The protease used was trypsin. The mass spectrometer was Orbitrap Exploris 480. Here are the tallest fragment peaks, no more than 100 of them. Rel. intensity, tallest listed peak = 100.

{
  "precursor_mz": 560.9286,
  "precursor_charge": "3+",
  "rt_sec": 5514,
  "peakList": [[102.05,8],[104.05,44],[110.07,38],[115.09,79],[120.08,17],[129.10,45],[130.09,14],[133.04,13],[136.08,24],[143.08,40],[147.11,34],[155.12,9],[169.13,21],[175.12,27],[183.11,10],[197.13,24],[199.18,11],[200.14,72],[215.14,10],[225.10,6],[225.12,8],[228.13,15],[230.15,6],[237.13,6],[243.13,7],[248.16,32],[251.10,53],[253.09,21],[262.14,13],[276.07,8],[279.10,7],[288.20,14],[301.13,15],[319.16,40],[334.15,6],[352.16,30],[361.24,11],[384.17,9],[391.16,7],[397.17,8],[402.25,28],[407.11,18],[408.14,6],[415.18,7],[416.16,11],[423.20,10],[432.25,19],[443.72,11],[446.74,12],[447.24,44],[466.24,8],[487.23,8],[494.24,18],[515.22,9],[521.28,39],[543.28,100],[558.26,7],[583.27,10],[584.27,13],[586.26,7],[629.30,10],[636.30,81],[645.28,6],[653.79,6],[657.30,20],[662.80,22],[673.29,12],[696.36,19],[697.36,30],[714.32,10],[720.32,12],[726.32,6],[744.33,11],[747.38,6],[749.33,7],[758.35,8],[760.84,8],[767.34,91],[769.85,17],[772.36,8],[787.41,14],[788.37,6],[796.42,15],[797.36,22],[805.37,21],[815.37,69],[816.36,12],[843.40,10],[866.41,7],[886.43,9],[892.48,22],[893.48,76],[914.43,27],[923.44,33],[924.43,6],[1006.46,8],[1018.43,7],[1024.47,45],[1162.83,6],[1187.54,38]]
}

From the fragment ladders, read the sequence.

Precursor m/z = 560.9286, charge = 3+, neutral mass = 1679.764 Da.

Take water plus a proton (19.018) as the start and read the y series from the C-terminus:
y1 147.11: +128.09 = K
y2 248.16: +101.05 = T
y3 361.24: +113.08 = L/I
y4 521.28: +160.04 = C(+57.02)
y5 636.30: +115.02 = D
y6 767.34: +131.04 = M
y7 866.41: +99.07 = V
y8 923.44: +57.03 = G
y9 1024.47: +101.03 = T
y10 1187.54: +163.07 = Y
Delta (MH+ - last y): 493.23 = a gap that this step does not resolve

From the N-terminus, the b series, with one proton (1.007) as its origin:
b2 143.08: +142.07 = possibly A + A
b? 494.24: +351.16 = a gap that this step does not resolve
b? 657.30: +163.06 = Y
b? 758.35: +101.05 = T
b? 815.37: +57.02 = G
b? 914.43: +99.06 = V

Result: <gap 142.07><gap 351.16>YTGVMDC(cam)LTK, incomplete where a mass is shown. Leu and Ile weigh the same, so both are written L.

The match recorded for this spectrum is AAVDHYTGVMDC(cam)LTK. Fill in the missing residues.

142.07: AA, 142.074 by calculation
351.16: VDH, 351.154 by calculation
Whole peptide: calculated 1679.765 Da, measured 1679.764.

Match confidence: confident, 99%
Fragment annotation: 767.34 y6+ | 636.30 y5+ | 115.09 a2+ | 815.37 b8+ | 1024.47 y9+ | 129.10 y1-H2O+ | 104.05 imm M | 143.08 b2+ | 521.28 y4+ | 1187.54 y10+ | 110.07 imm H | 147.11 y1+ | 923.44 y8+ | 248.16 y2+ | 352.16 internal VDH | 914.43 b9+ | 136.08 imm Y | 197.13 internal LT-H2O | 662.80 y11++ | 797.36 b8-H2O+ | 253.09 internal DH | 805.37 y14++ | 657.30 b6+ | 407.11 internal MDC(cam) | 494.24 b5+ | 769.85 y13++ | 301.13 internal HY | 130.09 y1-NH3+ | 133.04 imm C(cam) | 720.32 y12++ | 416.16 internal DHY | 361.24 y3+ | 215.14 internal LT | 629.30 a6+ | 423.20 internal AVDH | 384.17 y6++ | 515.22 internal VDHY | 760.84 y13-H2O++ | 466.24 a5+ | 276.07 internal DC(cam) | 758.35 b7+ | 1006.46 y9-H2O+ | 866.41 y7+ | 749.33 y6-H2O+ | 653.79 y11-H2O++ | 230.15 y2-H2O+ | 225.10 internal DH-CO